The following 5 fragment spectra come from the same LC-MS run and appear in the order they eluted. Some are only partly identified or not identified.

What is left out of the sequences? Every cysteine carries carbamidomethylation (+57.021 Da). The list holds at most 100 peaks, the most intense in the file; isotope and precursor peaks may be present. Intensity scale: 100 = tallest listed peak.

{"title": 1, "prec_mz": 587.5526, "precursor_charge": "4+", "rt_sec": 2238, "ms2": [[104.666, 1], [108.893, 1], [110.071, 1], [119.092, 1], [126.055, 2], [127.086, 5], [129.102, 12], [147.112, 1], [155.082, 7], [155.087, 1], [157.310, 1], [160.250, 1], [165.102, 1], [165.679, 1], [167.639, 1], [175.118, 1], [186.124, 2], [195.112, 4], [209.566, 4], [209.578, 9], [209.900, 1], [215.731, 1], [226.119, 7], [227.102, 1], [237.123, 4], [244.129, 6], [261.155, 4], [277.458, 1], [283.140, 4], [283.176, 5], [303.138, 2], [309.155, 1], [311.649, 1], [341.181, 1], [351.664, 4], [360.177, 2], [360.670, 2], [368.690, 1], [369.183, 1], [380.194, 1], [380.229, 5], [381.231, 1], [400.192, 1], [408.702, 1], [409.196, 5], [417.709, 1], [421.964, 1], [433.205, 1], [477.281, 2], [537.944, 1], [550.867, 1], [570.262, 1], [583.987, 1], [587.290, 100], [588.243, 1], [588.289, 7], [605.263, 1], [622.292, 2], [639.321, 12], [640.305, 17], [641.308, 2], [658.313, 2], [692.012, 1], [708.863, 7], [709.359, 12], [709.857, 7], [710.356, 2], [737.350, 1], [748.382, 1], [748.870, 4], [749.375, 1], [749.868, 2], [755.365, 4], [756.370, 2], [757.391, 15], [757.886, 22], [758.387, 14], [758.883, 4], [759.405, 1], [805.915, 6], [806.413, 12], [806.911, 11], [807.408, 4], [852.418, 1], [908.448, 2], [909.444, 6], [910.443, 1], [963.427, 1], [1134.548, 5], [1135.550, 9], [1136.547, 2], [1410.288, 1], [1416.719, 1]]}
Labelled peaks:
y1-H2O 129.102
y1 147.112
y2-NH3 244.129
y2 261.155
b6-H2O++ 283.140
int(PGK) 283.176
b7-H2O++ 311.649
int(N(+0.98)KP) 341.181
b8-H2O++ 360.177
b8-NH3++ 360.670
b8++ 369.183
int(PQGP) 380.194
int(PPGK) 380.229
int(PPGK) M+1 381.231
b9-H2O++ 408.702
b9-NH3++ 409.196
b9++ 417.709
y4 433.205
int(PPPGK) 477.281
b7-H2O 622.292
b7 640.305
b7 M+1 641.308
y6 658.313
y14++ 708.863
a8 709.359
a8 M+1 710.356
b8 737.350
b16++ 748.382
y15-NH3++ 748.870
y15-NH3++ M+1 749.375
y7 755.365
y7 M+1 756.370
y15++ 757.391
y15++ M+1 757.886
y15++ M+2 758.387
y15++ M+3 758.883
y16++ 805.915
y8 852.418
y9 909.444
y9 M+1 910.443
y11 1134.548
y14 1416.719
Assignment: GGN(+0.98)KPQGPPPPGKPQGPPPQGDNK
Estimated confidence: 60%
Close rivals: GGNKPQ(+0.98)GPPPPGKPQGPPPQGDNK, 40%

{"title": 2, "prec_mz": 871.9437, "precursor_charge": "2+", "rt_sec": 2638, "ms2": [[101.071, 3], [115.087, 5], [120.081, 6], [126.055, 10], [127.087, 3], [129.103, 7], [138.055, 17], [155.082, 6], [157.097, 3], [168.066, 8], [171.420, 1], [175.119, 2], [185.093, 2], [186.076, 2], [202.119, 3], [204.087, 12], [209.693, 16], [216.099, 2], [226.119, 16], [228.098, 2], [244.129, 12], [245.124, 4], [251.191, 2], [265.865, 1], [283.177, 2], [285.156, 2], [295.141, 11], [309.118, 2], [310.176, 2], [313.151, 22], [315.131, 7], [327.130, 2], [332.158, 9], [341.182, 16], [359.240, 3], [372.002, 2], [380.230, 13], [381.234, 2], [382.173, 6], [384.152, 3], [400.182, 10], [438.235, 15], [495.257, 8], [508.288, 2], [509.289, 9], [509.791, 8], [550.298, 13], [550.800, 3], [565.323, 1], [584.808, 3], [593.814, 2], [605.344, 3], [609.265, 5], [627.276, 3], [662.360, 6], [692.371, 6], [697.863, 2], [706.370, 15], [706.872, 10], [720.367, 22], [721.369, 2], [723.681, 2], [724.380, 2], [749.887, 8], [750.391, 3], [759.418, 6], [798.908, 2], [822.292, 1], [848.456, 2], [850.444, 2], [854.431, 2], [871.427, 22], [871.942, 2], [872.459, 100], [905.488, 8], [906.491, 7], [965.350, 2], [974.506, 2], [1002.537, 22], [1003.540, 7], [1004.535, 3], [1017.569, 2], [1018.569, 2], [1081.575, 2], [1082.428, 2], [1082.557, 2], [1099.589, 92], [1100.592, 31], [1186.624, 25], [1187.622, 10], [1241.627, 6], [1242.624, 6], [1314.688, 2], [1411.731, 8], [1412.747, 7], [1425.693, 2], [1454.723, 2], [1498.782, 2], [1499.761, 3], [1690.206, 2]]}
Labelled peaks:
immonium Q 101.071
int(PG-CO) 127.087
int(PG) 155.082
int(SP-CO) 157.097
int(SP) 185.093
int(QS) 216.099
y2-H2O 226.119
b2-NH3 228.098
y2 244.129
b2 245.124
int(PGK) 283.177
int(SPQ-H2O) 295.141
int(SPQ) 313.151
b3-NH3 315.131
b3 332.158
y3 341.182
int(PPGK) 380.230
int(PPGK) M+1 381.234
int(SPQS) 400.182
y4 438.235
y5 495.257
int(PGKPQ) 508.288
y11++ 550.298
y11++ M+1 550.800
y12-H2O++ 584.808
y12++ 593.814
int(PPGKPQ) 605.344
b6-NH3 627.276
y14-NH3++ 697.863
y14++ 706.370
y14++ M+1 706.872
y7 720.367
y7 M+1 721.369
y15++ 749.887
y15++ M+1 750.391
b16++ 798.908
y8 848.456
parent++ 871.942
y9 905.488
y9 M+1 906.491
y10 1002.537
y10 M+1 1003.540
y10 M+2 1004.535
y11-NH3 1082.557
y11 1099.589
y11 M+1 1100.592
y12 1186.624
y12 M+1 1187.622
y13 1314.688
y14 1411.731
b15 1499.761
Assignment: SR(+0.98)SPQSPPGKPQGPPPQ
Estimated confidence: 99%
Mods: citrullination on R2

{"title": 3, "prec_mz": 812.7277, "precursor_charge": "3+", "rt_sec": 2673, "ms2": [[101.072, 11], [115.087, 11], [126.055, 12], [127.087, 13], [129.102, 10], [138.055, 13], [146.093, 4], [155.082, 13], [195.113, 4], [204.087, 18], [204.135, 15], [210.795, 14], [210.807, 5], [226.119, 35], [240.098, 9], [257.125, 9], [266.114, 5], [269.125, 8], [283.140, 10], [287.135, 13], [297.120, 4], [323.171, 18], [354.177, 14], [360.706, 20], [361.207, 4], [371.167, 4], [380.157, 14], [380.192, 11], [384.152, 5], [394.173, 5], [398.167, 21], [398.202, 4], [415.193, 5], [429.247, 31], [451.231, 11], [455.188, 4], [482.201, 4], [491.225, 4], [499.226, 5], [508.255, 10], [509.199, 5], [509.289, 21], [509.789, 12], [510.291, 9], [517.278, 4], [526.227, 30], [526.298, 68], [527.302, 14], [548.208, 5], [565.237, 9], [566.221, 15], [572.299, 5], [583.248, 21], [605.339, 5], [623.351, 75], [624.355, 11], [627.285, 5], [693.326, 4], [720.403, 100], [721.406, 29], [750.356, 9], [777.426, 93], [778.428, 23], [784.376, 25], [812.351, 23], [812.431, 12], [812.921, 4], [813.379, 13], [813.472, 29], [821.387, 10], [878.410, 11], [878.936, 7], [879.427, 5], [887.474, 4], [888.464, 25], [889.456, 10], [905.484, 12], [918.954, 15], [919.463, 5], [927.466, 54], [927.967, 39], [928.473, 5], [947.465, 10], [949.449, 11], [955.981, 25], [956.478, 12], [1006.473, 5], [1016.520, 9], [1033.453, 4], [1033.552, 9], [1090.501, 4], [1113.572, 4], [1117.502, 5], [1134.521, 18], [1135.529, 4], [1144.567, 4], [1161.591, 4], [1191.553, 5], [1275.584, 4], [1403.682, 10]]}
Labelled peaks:
immonium Q 101.072
int(GP-CO) 127.087
y1-H2O 129.102
int(GP) 155.082
int(PP) 195.113
y2 204.135
int(PQ) 226.119
int(QQ) 257.125
int(GPQ) 283.140
int(PPQ) 323.171
int(PQQ) 354.177
y7++ 360.706
y7++ M+1 361.207
int(QQGG) 371.167
b4-H2O 380.157
int(QGPP) 380.192
b4 398.167
y4 429.247
int(PPQQ) 451.231
int(PQQGP) 508.255
b5-NH3 509.199
y10++ 517.278
b5 526.227
y5 526.298
y5 M+1 527.302
b6-H2O 565.237
b6-NH3 566.221
b6 583.248
y6 623.351
y6 M+1 624.355
y7 720.403
y7 M+1 721.406
y8 777.426
y8 M+1 778.428
y17++ 878.936
y9-NH3 888.464
y9 905.484
y18-NH3++ 918.954
y18-NH3++ M+1 919.463
y18++ 927.466
y18++ M+1 927.967
y18++ M+2 928.473
y19-NH3++ 947.465
y19++ 955.981
y19++ M+1 956.478
y10-NH3 1016.520
y10 1033.552
b11 1090.501
y11-NH3 1144.567
y11 1161.591
b13 1275.584
Assignment: DGPQQGPPQQGGQQQQGPPPPQGK
Estimated confidence: 99%
Mods: none

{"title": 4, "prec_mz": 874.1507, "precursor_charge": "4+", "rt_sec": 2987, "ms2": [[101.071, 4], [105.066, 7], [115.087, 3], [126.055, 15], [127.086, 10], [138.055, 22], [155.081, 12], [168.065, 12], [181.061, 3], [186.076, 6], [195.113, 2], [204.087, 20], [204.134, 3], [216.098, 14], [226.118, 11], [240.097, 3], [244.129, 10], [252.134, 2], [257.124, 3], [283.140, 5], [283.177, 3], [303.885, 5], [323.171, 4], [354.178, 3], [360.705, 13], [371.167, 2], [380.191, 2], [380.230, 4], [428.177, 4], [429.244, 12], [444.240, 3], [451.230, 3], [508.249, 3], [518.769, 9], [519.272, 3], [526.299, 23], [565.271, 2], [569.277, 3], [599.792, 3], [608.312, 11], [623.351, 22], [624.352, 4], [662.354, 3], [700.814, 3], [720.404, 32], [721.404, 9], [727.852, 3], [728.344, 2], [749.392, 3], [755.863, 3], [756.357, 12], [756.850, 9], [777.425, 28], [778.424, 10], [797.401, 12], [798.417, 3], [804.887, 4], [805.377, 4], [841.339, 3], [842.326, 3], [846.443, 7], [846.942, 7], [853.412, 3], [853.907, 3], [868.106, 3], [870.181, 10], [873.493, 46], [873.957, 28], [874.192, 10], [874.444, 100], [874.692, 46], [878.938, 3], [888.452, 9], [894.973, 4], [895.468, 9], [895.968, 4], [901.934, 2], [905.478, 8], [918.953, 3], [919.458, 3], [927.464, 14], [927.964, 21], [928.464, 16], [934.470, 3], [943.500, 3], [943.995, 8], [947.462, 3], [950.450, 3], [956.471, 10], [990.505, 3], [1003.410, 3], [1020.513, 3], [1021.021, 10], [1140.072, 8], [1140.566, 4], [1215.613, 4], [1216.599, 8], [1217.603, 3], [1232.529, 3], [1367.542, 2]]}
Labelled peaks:
immonium Q 101.071
y2 204.134
b2 216.098
int(GPP) 252.134
int(GPQ) 283.140
int(PPQ) 323.171
int(PQQ) 354.178
y7++ 360.705
int(QQGG) 371.167
int(QGPP) 380.191
int(PSAGD) 428.177
y4 429.244
int(PPQQ) 451.230
int(PQQGP) 508.249
y5 526.299
int(PPQQGG) 565.271
y6 623.351
y6 M+1 624.352
y7 720.404
y7 M+1 721.404
y8 777.425
y8 M+1 778.424
y17++ 878.938
y9-NH3 888.452
y9 905.478
y18-NH3++ 918.953
y18-NH3++ M+1 919.458
y18++ 927.464
y18++ M+1 927.964
y18++ M+2 928.464
y19-NH3++ 947.462
Assignment: SQPSAGDGNQDDGPQQGPPQQGGQQQQGPPPPQGK isolated at M+1
Estimated confidence: 70%
Close rivals: SQPSAGDGNQDDGPQQGPPQQGGQQ(+0.98)QQGPPPPQGK, 5%

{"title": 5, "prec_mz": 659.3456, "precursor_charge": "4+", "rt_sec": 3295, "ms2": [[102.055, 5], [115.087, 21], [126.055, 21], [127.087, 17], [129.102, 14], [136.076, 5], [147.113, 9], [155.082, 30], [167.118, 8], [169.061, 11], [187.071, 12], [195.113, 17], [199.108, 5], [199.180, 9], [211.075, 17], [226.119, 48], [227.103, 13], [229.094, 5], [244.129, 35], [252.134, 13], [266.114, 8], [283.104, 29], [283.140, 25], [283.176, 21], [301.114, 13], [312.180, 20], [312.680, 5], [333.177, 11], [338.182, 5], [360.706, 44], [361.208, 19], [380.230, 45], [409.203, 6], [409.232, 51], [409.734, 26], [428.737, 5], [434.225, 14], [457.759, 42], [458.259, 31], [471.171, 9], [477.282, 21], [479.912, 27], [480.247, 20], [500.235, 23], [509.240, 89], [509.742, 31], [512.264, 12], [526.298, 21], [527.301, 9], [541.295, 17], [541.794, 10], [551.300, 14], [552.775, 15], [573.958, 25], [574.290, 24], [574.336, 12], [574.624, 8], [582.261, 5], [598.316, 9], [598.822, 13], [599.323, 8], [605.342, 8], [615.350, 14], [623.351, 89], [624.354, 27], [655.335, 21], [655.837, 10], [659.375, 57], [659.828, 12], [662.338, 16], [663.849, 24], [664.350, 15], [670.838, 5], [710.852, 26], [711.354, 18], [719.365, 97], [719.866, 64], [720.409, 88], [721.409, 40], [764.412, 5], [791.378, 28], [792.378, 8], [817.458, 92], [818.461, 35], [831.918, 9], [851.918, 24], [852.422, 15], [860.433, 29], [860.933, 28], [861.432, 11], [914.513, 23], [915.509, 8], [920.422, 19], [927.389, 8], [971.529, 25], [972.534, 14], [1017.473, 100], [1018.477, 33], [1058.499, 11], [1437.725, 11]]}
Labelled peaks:
int(PG-CO) 127.087
y1-H2O 129.102
y1 147.113
int(PG) 155.082
a2 167.118
b2 195.113
int(QP) 226.119
int(NGG) 229.094
b3 252.134
int(PGQ) 283.140
int(PKG) 283.176
y6++ 312.180
y6++ M+1 312.680
y7++ 360.706
y7++ M+1 361.208
int(PKGP) 380.230
y8++ 409.232
y8++ M+1 409.734
y9++ 457.759
y9++ M+1 458.259
int(PKGPP) 477.282
y5 526.298
y5 M+1 527.301
int(PKGPPP) 574.336
b6 605.342
y6 623.351
y6 M+1 624.354
b14++ 655.335
b14++ M+1 655.837
b15-NH3++ 710.852
b15-NH3++ M+1 711.354
b15++ 719.365
b15++ M+1 719.866
y7 720.409
y7 M+1 721.409
y8 817.458
y8 M+1 818.461
y9 914.513
y9 M+1 915.509
y10 971.529
y10 M+1 972.534
b15 1437.725
Assignment: PPGQPKNGGQPPPGQPKGPPPPPGQPK isolated at M+1
Estimated confidence: 90%
Mods: none
Probably mixed in: EGNPEEDLTADK/2 at m/z 659.30, with b2 187.071, b3 301.114, y3 333.177, y4 434.225, y6 662.338, y7 791.378, y8 920.422, y9 1017.473

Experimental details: Sample species: Homo sapiens. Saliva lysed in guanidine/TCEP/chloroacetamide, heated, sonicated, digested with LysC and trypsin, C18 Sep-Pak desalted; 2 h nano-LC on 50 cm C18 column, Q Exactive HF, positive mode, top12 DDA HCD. The sample: material: stimulated saliva; extract: LysC and trypsin digest; method: nano-LC C18 reversed phase, Q Exactive HF, top12 DDA HCD. Dissociation method: HCD.